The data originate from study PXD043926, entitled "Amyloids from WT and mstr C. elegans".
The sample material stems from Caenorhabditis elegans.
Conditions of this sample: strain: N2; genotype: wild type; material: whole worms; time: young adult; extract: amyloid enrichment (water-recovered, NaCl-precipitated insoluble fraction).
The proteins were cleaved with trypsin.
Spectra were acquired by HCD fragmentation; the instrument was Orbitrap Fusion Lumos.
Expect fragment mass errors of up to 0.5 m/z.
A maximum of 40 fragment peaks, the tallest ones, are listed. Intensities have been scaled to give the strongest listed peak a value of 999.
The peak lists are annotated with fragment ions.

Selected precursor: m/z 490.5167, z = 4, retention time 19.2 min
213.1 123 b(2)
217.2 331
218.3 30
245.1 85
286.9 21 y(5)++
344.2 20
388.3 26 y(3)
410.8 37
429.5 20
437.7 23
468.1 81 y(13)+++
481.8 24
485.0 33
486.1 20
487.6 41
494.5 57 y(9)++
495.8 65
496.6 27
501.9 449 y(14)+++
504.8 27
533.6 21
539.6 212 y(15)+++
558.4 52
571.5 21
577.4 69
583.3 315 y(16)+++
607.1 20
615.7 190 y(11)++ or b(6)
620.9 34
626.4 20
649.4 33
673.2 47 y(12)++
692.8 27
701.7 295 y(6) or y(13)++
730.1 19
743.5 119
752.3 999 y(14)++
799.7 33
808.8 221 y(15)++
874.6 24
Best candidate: VIMITGDNKNTAEAIGRR (firm, 99%)
Molecular formula: C81H143N27O27S | Taxon: Caenorhabditis elegans